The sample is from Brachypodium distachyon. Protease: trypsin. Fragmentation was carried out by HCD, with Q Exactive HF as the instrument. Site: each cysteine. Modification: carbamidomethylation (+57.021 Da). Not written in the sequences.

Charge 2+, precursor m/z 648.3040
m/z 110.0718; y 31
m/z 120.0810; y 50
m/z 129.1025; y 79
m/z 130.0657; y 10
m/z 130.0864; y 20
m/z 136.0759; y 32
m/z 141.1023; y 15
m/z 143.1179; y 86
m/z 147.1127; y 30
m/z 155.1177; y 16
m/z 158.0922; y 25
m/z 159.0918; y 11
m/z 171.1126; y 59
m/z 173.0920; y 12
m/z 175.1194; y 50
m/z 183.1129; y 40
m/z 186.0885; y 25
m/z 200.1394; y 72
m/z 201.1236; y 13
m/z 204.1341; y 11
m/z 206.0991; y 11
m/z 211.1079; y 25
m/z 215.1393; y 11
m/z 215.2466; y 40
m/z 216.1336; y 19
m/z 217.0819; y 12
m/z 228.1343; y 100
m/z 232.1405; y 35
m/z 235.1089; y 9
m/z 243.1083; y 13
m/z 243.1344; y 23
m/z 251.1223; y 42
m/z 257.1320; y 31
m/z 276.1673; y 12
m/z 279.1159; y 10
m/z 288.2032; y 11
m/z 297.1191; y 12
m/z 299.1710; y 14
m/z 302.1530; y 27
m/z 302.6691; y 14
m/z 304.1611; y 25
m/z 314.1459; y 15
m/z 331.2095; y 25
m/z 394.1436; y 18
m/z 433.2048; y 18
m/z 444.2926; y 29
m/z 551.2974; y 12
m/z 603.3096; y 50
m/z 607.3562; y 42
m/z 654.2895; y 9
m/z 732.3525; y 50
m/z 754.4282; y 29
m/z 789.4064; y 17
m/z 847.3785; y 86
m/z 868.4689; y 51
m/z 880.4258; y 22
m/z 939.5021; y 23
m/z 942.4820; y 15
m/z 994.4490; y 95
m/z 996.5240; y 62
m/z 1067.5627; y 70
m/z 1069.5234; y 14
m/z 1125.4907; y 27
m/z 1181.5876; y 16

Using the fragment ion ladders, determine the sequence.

Precursor: m/z 648.3040; charge: 2+; neutral mass: 1294.593 Da.

Stepping through the y ions from the C-terminus, beginning from water plus a proton (19.018):
y1 175.1194: +156.1016 = R
y2 304.1611: +129.0417 = E
y3 433.2048: +129.0437 = E
y5 603.3096: +170.1048 = perhaps A + V, or G + L/I (order unknown)
y6 732.3525: +129.0429 = E
y7 847.3785: +115.0260 = D
y8 994.4490: +147.0705 = F
y9 1125.4907: +131.0417 = M
Difference between MH+ and the last y ion: 170.11 = perhaps A + V, or G + L/I (order unknown)

Reading the b ions from the N-terminus, with a proton (1.007) as the start:
b2 171.1126: +170.1053 = perhaps A + V, or G + L/I (order unknown)
b3 302.1530: +131.0404 = M

Partial sequence: [gap 170.1053]MFDE[gap 170.1048]EER.

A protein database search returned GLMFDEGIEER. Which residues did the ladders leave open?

The gap of 170.1053 is GL, calculated 170.106.
The gap of 170.1048 is GI, calculated 170.106.
The peptide's calculated mass is 1294.586 Da.

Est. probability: 0.99
Explained peaks: F immonium 120.0810, a2+ 143.1179, y1-NH3+ 158.0922, b2+ 171.1126, y1+ 175.1194, b3+ 302.1530, y2+ 304.1611, int. MFD 394.1436, y3+ 433.2048, y5+ 603.3096, y6+ 732.3525, y7+ 847.3785, y8+ 994.4490, y9+ 1125.4907